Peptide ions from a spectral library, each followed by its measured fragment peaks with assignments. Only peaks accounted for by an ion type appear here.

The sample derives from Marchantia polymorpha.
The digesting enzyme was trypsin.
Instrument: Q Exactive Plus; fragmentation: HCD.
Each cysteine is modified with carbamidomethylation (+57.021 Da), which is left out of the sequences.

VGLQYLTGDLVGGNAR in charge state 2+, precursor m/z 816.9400
101.071|0.17 = immonium Q
129.102|0.07 = a2
136.075|0.10 = immonium Y
143.117|0.06 = int. GL-28
157.097|0.05 = b2
171.112|0.13 = int. GL
175.119|0.12 = y1
215.138|0.05 = int. LT
242.149|0.20 = int. LQ
246.154|0.05 = y2
264.133|0.06 = int. QY-28
270.181|0.18 = b3
277.154|0.04 = int. YL
292.129|0.08 = int. QY
299.170|0.23 = int. GLQ
370.246|0.05 = a4
398.239|0.21 = b4
417.219|0.08 = y4
462.231|0.13 = int. GLQY
474.240|0.38 = y5
533.306|0.09 = a5
544.274|0.09 = b5-17
561.303|0.14 = b5
573.308|0.19 = y6
646.390|0.03 = a6
673.345|0.10 = y13-18^2
674.384|0.06 = b6
686.392|0.23 = y7
801.421|0.12 = y8
858.441|0.60 = y9
941.471|0.03 = y10-18
959.488|1.00 = y10
1072.571|0.68 = y11
1235.634|0.55 = y12
1363.689|0.06 = y13
Chance of being right: 99%

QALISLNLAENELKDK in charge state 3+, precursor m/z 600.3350
101.071|0.15 = a1
102.055|0.13 = immonium E
129.102|0.33 = y1-18
130.086|0.13 = y1-17
147.112|0.21 = y1
172.108|0.25 = a2
173.128|0.36 = int. IS-28
182.092|0.15 = b2-18
183.076|0.12 = b2-17
200.102|0.29 = b2
200.139|0.20 = int. LN-28
201.123|0.32 = int. IS
228.134|0.27 = int. LN
262.139|0.30 = y2
295.176|0.16 = b3-18
296.160|0.18 = b3-17
313.186|0.26 = b3
315.166|0.31 = int. SLN
390.234|0.22 = y3
408.260|0.16 = b4-18
473.747|0.16 = y8^2
495.294|0.20 = b5-18
503.318|0.20 = y4
530.288|0.16 = y9^2
587.307|0.46 = y10^2
594.331|0.53 = prec-18^3
608.375|0.16 = b6-18
643.849|0.22 = y11^2
678.855|0.12 = y12-17^2
687.365|0.97 = y12^2
722.418|0.61 = b7-18
740.428|0.11 = b7
743.906|0.31 = y13^2
746.403|0.37 = y6
800.442|0.12 = y14^2
835.497|0.18 = b8-18
857.436|0.12 = y7-18
875.444|0.63 = y7
929.451|0.11 = y8-17
946.481|1.00 = y8
1059.571|0.30 = y9
1173.608|0.30 = y10
1373.718|0.13 = y12
Chance of being right: 99%

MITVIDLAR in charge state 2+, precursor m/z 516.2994
104.053|0.16 = immonium M
173.128|0.12 = int. TV-28
175.119|0.09 = y1
187.143|0.01 = int. IT-28
197.128|0.01 = int. IT-18
201.123|0.07 = int. TV
215.138|0.03 = int. IT
217.136|1.00 = a2
245.131|0.24 = b2
246.156|0.02 = y2
328.167|0.09 = b3-18
346.178|0.09 = b3
359.239|0.16 = y3
427.236|0.05 = b4-18
429.234|0.02 = int. TVID
441.773|0.02 = y8-18^2
445.249|0.01 = b4
457.238|0.01 = y4-17
474.266|0.11 = y4
507.297|0.02 = prec-18^2
587.349|0.36 = y5
686.418|0.23 = y6
769.456|0.02 = y7-18
787.466|0.99 = y7
882.539|0.01 = y8-18
900.550|0.09 = y8
Chance of being right: 99%

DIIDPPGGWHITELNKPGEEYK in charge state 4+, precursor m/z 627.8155
129.102|0.13 = y1-18
130.086|0.04 = y1-17
136.075|0.11 = immonium Y
147.112|0.09 = y1
185.092|0.18 = int. DP-28
201.123|1.00 = a2
213.086|0.06 = int. DP
229.118|0.42 = b2
310.175|0.08 = y2
342.200|0.03 = b3
413.166|0.03 = int. PGEE
535.240|0.03 = int. PGGWH
632.288|0.05 = int. PPGGWH
648.322|0.03 = int. PGGWHI
652.325|0.18 = y17^3
654.326|0.04 = y11^2
684.676|0.65 = y18^3
722.334|0.23 = y6
850.427|0.04 = y7
929.458|0.07 = y16^2
964.474|0.04 = y8
977.985|0.33 = y17^2
1026.516|0.11 = y18^2
1307.640|0.05 = y11
Chance of being right: 99%

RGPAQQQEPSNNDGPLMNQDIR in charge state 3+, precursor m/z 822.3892
101.071|0.07 = immonium Q
157.096|0.06 = int. PS-28
175.119|0.23 = y1
185.091|0.07 = int. PS
281.124|0.05 = int. PSN-18
288.203|0.45 = y2
299.135|0.08 = int. PSN
382.218|0.11 = b4
383.699|0.08 = b7^2
448.221|0.13 = b8^2
493.755|0.18 = y8^2
510.275|0.20 = b5
522.272|0.09 = y9^2
528.204|0.19 = int. PSNND
531.283|0.08 = y4
628.301|0.07 = y5-17
638.330|0.24 = b6
645.327|0.42 = y5
711.814|0.05 = b13^2
766.397|0.23 = b7
776.373|0.42 = y6
777.363|0.25 = y14-17^2
785.865|0.19 = y14^2
867.440|0.15 = a8
878.407|0.07 = b8-17
889.446|0.13 = y7
895.436|1.00 = b8
986.507|0.36 = y8
1043.525|0.43 = y9
1079.516|0.08 = b10
1158.547|0.17 = y10
1193.557|0.09 = b11
1272.590|0.07 = y11
1273.598|0.09 = y11 isotope
1422.628|0.06 = b13
1553.688|0.07 = y14-17
Chance of being right: 99%

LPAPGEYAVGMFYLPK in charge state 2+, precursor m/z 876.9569
104.053|0.06 = immonium M
120.081|0.25 = immonium F
129.102|0.15 = y1-18
130.086|0.04 = y1-17
136.075|0.27 = immonium Y
141.102|0.07 = int. PA-28
147.113|0.12 = y1
155.081|0.05 = int. PG
169.097|0.13 = int. PA
183.149|0.24 = a2
211.144|0.43 = b2
226.154|0.16 = y2-18
244.165|1.00 = y2
282.180|0.25 = b3
284.123|0.19 = int. PGE
357.249|0.12 = y3
447.186|0.09 = int. PGEY
518.222|0.11 = int. PGEYA
520.315|0.05 = y4
617.293|0.16 = int. PGEYAV
667.376|0.07 = y5
736.366|0.65 = y13^2
771.885|0.11 = y14^2
799.393|0.04 = b8
820.412|0.16 = y15^2
855.441|0.25 = y7
954.514|0.14 = y8
955.491|0.09 = b10
1025.545|0.17 = y9
1086.522|0.12 = b11
1188.610|0.16 = y10
1233.596|0.14 = b12
1374.672|0.10 = y12
1396.663|0.11 = b13
1471.724|0.37 = y13
1509.747|0.06 = b14
1542.761|0.16 = y14
Chance of being right: 99%